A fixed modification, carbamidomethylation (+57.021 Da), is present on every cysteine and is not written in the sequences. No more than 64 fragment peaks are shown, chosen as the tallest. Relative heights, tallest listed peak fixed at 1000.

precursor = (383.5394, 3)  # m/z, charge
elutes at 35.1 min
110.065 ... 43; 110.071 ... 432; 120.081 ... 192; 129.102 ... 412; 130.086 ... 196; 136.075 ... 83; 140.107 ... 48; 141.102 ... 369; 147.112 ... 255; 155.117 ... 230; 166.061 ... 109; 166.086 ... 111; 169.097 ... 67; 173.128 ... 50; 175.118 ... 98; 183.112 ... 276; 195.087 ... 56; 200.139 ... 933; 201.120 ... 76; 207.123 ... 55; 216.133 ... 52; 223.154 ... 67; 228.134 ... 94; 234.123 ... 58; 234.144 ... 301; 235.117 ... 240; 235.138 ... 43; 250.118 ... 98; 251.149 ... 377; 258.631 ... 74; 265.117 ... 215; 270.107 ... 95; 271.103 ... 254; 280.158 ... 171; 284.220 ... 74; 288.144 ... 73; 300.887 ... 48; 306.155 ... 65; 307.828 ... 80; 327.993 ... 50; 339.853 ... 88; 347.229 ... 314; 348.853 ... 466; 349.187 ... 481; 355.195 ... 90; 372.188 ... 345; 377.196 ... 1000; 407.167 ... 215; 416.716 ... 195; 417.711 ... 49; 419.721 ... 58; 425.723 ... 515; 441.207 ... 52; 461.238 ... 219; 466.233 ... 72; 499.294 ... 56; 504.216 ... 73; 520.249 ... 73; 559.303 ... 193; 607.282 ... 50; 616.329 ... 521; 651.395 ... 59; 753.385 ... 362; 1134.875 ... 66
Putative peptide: NIAPHGPDISK
How sure: 99%
Modified residues: none
Molecular formula: C50H81N15O16
Share of listed intensity explained: 62%
Bonds covered: 8 of 10
Source protein: E3 ubiquitin-protein ligase MYCBP2 (MYCBP2, O75592)
Position in protein: 3101-3111
Fragment annotation: 110.07 (Imm-H) | 129.10 (y1-H2O) | 130.09 (y1-NH3) | 141.10 (internal-AP-CO) | 147.11 (y1) | 169.10 (internal-AP) | 195.09 (internal-HG) | 200.14 (a2) | 207.12 (internal-PH-CO) | 216.13 (y2-H2O) | 228.13 (b2) | 234.14 (y2) | 235.12 (internal-PH) | 258.63 (b5-NH3^2) | 270.11 (internal-GPD) | 280.16 (y5^2) | 306.16 (internal-APH) | 307.83 (y9^3) | 347.23 (y3) | 377.20 (y7^2) | 407.17 (internal-HGPD) | 416.72 (y8-H2O^2) | 425.72 (y8^2) | 461.24 (y9^2) | 504.22 (internal-PHGPD) | 559.30 (y5) | 616.33 (y6) | 753.39 (y7)

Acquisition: The sample was prepared from Homo sapiens. Frag. method: HCD.